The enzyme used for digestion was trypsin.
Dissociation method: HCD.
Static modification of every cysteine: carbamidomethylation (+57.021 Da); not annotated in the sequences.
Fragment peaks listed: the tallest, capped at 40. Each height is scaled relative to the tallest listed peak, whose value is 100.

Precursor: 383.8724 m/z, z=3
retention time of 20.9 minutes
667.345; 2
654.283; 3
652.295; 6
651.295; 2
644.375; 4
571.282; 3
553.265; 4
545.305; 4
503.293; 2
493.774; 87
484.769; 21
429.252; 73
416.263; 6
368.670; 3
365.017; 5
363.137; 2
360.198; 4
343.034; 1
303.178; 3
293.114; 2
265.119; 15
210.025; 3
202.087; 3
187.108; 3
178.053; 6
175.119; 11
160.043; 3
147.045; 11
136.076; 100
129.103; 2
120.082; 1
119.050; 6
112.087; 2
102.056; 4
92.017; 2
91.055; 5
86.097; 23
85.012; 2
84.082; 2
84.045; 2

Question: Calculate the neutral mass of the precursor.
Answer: By the relation M = (m/z − 1.00728) × 3, M is 1148.595 Da.

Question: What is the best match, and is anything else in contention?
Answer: YEGRVEIQR (confidence 0.99)

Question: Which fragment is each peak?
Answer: 84.045 Imm-E-H2O, 86.097 Imm-L/I, 102.056 Imm-E, 112.087 Imm-R-NH3, 136.076 Imm-Y, 175.119 y1+, 265.119 a2+, 293.114 b2+, 303.178 y2+, 416.263 y3+, 429.252 y7++, 484.769 y8-H2O++, 493.774 y8++, 545.305 y4+, 644.375 y5+

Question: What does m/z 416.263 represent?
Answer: Ion y3+ is the peak at m/z 416.263: the last 3 residues (IQR), charge 1+.

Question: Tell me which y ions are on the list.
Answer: y1, y2, y3, y4, y5, y7 and y8.

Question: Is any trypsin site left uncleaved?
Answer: Yes, 1; the enzyme did not cut after R4.

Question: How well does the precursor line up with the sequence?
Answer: m/z (calc) = 383.8719; error = +1.3 ppm.